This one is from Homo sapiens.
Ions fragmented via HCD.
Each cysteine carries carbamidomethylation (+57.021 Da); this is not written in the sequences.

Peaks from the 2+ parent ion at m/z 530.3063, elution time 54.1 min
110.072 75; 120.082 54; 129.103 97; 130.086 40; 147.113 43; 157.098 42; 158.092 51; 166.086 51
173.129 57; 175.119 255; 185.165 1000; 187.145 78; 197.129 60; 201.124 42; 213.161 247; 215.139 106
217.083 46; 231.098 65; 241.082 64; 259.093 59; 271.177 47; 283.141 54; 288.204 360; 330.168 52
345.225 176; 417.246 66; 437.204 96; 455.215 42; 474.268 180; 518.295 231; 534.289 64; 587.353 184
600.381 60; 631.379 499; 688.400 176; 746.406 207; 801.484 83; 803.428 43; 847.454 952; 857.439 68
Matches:
- VITDLTQ[+0.9840]LR (99%)
Modified residues: deamidation on Q7
Calculated mass: 1058.5972 Da
Bond coverage: 7 of 8
Protein's organism: Homo sapiens
Precursor neutral mass: 1058.598 Da
Fragment assignments: y(1) +R 175.12 | y(2) +L 288.20 | y(3) +Q[+0.9840] 417.25 | y(4) +T 518.30 | y(5) +L 631.38 | y(6) +D 746.41 | y(7) +T 847.45 | b(2) +VI 213.16 | y(1)-NH3 158.09 | y(2)-NH3 271.18 | a(2) 185.17 | internal IT-CO 187.15 | internal IT-H2O 197.13 | internal IT 215.14 | internal TD 217.08 | internal TQ[+0.9840] 231.10 | internal ITD 330.17